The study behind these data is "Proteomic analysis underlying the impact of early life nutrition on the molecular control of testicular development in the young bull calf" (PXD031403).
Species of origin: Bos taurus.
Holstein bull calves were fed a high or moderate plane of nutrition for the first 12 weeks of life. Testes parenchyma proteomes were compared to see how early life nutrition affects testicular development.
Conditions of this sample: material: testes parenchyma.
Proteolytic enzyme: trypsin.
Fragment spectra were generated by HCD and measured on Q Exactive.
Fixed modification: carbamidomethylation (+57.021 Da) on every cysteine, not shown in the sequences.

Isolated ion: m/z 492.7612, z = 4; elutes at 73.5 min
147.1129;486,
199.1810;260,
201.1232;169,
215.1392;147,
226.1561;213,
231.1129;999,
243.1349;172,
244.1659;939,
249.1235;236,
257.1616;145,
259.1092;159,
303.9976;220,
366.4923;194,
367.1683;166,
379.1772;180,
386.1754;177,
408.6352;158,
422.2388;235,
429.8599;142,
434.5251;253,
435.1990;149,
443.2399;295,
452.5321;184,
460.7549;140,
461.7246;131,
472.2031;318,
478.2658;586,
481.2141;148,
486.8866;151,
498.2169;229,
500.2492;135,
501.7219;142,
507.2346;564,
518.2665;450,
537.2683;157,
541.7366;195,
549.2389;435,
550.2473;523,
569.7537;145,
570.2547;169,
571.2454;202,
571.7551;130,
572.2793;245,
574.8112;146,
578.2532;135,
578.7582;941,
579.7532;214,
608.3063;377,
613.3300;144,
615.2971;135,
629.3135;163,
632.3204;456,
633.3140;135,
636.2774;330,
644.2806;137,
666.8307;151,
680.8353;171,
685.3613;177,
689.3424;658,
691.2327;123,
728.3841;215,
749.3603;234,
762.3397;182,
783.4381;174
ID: IIDRN[Deamidated]GIHDLDNISFPK (0.95)
Mods: deamidation on N5 | Formula: C87H138N24O28 | Monoisotopic mass: 1967.0112 Da | Mass error: +2.3 ppm | Matched intensity: 29% | Source protein: Proteasome subunit beta type-2 (PSMB2, Q5E9K0) | Precursor neutral mass: 1967.016 Da
Labelled peaks: 147.1129 [y1], 244.1659 [y2], 478.2658 [y4], 613.3300 [b5], 783.4381 [b7], 460.7549 [b8 2+], 518.2665 [b9 2+], 574.8112 [b10 2+], 632.3204 [b11 2+], 689.3424 [b12 2+], 226.1561 [y2-H2O], 680.8353 [b12-NH3 2+], 199.1810 [a2], 500.2492 [internal IDRN[Deamidated]]